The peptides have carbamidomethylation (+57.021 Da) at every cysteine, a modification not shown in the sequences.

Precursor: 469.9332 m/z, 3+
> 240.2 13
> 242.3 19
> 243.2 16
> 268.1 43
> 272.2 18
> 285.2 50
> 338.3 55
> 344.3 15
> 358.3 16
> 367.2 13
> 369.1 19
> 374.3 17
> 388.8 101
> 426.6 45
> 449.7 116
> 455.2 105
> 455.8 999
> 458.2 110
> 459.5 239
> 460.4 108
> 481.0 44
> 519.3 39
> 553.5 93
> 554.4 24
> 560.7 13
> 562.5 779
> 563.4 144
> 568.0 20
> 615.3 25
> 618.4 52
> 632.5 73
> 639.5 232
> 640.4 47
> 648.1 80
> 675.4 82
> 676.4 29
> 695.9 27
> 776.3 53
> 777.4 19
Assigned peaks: 618.4 = y5+, 675.4 = y6+ +G, 338.3 = y6++, 776.3 = y7+ +T, 388.8 = y7++, 481.0 = y9++ +AL, 562.5 = y10++ +Y, 648.1 = y11++ +K[Carbamyl], 285.2 = b2+ +LK[Carbamyl], 519.3 = b4+ +YA, 632.5 = b5+ +L, 553.5 = y10-H2O++, 268.1 = b2-NH3+, 615.3 = b5-NH3+, 676.4 = y6+ M+1, 777.4 = y7+ M+1
Likeliest peptide: LK[Carbamyl]YALTGDEVKK - about even; [Carbamyl]-LKYALTGDEVKK - less likely
Same sequence; the site is what is uncertain.
Precursor neutral mass: 1406.778 Da

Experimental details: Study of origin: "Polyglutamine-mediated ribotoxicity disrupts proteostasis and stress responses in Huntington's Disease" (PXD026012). Species listed for the study: Homo sapiens and Mus musculus. The sample: method: CID, ion trap MS/MS peak list (MaxQuant). The digesting enzyme was trypsin. MS2 resolution: low (0.5 m/z tolerance).